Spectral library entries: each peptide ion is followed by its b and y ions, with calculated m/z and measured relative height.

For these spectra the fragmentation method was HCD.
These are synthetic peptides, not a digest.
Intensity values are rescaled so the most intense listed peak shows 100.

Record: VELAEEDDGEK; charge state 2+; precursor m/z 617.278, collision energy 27
147.113	4	y1
229.118	100	b2
276.155	1	y2
333.177	9	y3
342.202	21	b3
411.162	1	y7^2
413.239	7	b4
446.680	2	y8^2
448.204	6	y4
503.222	15	y9^2
542.282	2	b5
563.231	8	y5
567.743	2	y10^2
692.273	19	y6
821.316	47	y7
892.353	79	y8
1005.437	100	y9
1134.480	14	y10

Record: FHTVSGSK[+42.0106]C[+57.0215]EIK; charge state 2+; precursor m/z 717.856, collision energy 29
147.113	8	y1
260.197	5	y2
285.135	100	b2
386.182	22	b3
485.251	3	b4
549.270	7	y4
572.283	3	b5
644.322	24	y11^2
806.408	4	y6
863.429	14	y7
886.442	2	b8
950.461	36	y8
1046.472	2	b9
1049.530	30	y9
1150.577	69	y10
1175.515	4	b10
1288.599	3	b11

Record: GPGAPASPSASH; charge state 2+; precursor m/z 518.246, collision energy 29
155.081	6	b2
156.077	7	y1
212.103	24	b3
243.109	4	y2
283.140	41	b4
314.146	2	y3
377.180	19	y8^2
380.193	1	b5
401.178	1	y4
412.698	1	y9^2
451.230	1	b6
489.736	3	y11^2
498.231	17	y5
538.262	2	b7
585.263	11	y6
656.300	6	y7
753.353	100	y8
824.390	2	y9
881.411	10	y10

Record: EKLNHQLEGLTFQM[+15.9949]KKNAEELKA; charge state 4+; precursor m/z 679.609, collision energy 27
218.150	38	y2
331.234	38	y3
375.698	23	b6^2
432.240	31	b7^2
496.762	31	b8^2
518.605	15	y13^3
525.272	15	b9^2
556.299	15	y14^3
575.306	15	y15^3
581.814	23	b10^2
589.319	15	y5
605.314	15	b15^3
618.321	15	y16^3
622.331	31	b5
632.338	15	b11^2
653.345	38	y11^2
660.356	23	y6
726.879	31	y12^2
744.388	23	y19^3
774.399	23	y7
777.403	77	y13^2
795.734	31	b20^3
820.097	54	y21^3
833.428	23	b21^3
862.456	100	y15^2
863.473	38	b7
926.977	38	y16^2
983.519	23	y17^2